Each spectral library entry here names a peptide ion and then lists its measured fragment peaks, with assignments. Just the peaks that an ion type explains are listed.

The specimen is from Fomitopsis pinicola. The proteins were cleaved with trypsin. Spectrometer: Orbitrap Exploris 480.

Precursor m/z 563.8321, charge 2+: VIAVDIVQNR
<peaks>
x=143.12 rel=9.6 id=AV-CO internal,
x=157.13 rel=2.0 id=IA-CO internal,
x=158.09 rel=1.2 id=y1-NH3,
x=171.11 rel=4.8 id=AV internal,
x=175.12 rel=4.7 id=y1,
x=185.13 rel=4.4 id=IA internal,
x=185.16 rel=81.3 id=a2,
x=201.12 rel=1.8 id=DI-CO internal,
x=213.16 rel=51.7 id=b2,
x=215.10 rel=1.3 id=VD internal,
x=229.12 rel=1.5 id=DI internal,
x=272.14 rel=2.2 id=y2-NH3,
x=284.20 rel=27.7 id=b3,
x=286.14 rel=6.0 id=AVD internal,
x=289.16 rel=3.8 id=y2,
x=328.19 rel=2.7 id=VDI internal,
x=399.22 rel=5.3 id=IAVD internal,
x=400.19 rel=3.1 id=y3-NH3,
x=417.22 rel=8.9 id=y3,
x=498.29 rel=3.2 id=b5,
x=499.26 rel=1.6 id=y4-NH3,
x=516.29 rel=15.2 id=y4,
x=612.35 rel=1.1 id=y5-NH3,
x=629.37 rel=28.3 id=y5,
x=727.37 rel=2.1 id=y6-NH3,
x=744.40 rel=53.9 id=y6,
x=843.47 rel=28.6 id=y7,
x=896.50 rel=1.2 id=y8-H2O,
x=897.48 rel=3.1 id=y8-NH3,
x=914.50 rel=100.0 id=y8,
x=1027.59 rel=4.5 id=y9
</peaks>
How sure: 0.99

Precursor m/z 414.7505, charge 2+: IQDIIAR
<peaks>
x=158.09 rel=21.5 id=y1-NH3,
x=175.12 rel=86.3 id=y1,
x=225.12 rel=17.7 id=b2-NH3,
x=229.13 rel=23.7 id=y2-NH3,
x=246.16 rel=23.0 id=y2,
x=349.20 rel=22.9 id=y6-H2O 2+,
x=472.32 rel=36.4 id=y4,
x=587.35 rel=100.0 id=y5,
x=698.38 rel=37.7 id=y6-NH3,
x=715.40 rel=77.1 id=y6
</peaks>
How sure: 0.98